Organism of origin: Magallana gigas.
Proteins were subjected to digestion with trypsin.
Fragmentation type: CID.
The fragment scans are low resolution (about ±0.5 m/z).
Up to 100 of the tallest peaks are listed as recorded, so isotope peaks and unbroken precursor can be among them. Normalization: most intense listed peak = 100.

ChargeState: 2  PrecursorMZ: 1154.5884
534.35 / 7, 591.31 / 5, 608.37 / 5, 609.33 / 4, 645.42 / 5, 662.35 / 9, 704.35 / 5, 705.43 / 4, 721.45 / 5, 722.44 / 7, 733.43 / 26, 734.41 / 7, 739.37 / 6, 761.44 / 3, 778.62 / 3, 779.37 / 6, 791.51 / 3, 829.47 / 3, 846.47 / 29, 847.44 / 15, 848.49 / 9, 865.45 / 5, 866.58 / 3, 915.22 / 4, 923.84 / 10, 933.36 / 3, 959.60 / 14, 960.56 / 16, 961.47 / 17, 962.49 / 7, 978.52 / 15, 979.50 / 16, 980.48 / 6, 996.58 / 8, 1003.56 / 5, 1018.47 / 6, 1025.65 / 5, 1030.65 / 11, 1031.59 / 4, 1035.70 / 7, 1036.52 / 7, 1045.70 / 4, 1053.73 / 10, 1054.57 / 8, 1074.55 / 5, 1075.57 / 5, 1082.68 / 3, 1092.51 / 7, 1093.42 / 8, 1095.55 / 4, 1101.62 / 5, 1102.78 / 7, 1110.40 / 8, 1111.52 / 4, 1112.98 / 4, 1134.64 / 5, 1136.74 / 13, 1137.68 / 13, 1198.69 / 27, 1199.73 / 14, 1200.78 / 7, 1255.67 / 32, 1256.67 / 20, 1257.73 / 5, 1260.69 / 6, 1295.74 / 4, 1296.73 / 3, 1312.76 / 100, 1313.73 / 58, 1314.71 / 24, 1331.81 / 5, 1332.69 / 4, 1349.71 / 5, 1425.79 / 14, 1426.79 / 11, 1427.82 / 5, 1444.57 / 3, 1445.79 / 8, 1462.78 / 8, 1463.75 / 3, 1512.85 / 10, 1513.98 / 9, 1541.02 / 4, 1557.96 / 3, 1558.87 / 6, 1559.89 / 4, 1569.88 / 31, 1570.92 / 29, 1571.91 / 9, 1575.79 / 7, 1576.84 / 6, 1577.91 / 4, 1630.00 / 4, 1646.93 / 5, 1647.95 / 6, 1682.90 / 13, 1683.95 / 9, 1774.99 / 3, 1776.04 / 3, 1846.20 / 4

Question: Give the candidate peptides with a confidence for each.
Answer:
1) SNGGFYLGSIGGPAAILAQNC[+57.0215]IK 99%

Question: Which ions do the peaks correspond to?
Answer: 534.35 y4, 662.35 y5, 733.43 y6, 846.47 y7, 959.60 y8, 1030.65 y9, 1101.62 y10, 1198.69 y11, 1255.67 y12, 1312.76 y13, 1425.79 y14, 1512.85 y15, 1569.88 y16, 1682.90 y17, 923.84 y18^2+, 739.37 b7, 996.58 b10, 1110.40 b12, 1349.71 b15, 1462.78 b16, 1575.79 b17, 1646.93 b18, 1774.99 b19, 645.42 y5-NH3, 829.47 y7-NH3, 1295.74 y13-NH3, 608.37 b6-H2O, 721.45 b7-H2O, 722.44 b7-NH3, 779.37 b8-NH3, 865.45 b9-H2O, 978.52 b10-H2O, 979.50 b10-NH3, 1036.52 b11-NH3, 1092.51 b12-H2O, 1093.42 b12-NH3, 1260.69 b14-H2O, 1445.79 b16-NH3, 1558.87 b17-NH3, 734.41 y6 iso1, 847.44 y7 iso1, 866.58 b9-H2O iso1, 980.48 b10-NH3 iso1, 1031.59 y9 iso1, 1111.52 b12 iso1, 1199.73 y11 iso1, 1256.67 y12 iso1, 1296.73 y13-NH3 iso1, 1313.73 y13 iso1, 1426.79 y14 iso1, 1463.75 b16 iso1, 1513.98 y15 iso1, 1559.89 b17-NH3 iso1, 1570.92 y16 iso1, 1576.84 b17 iso1, 1647.95 b18 iso1, 1683.95 y17 iso1, 1776.04 b19 iso1

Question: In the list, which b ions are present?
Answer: b7, b10, b12, b15, b16, b17, b18 and b19.

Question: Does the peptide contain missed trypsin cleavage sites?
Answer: None were missed.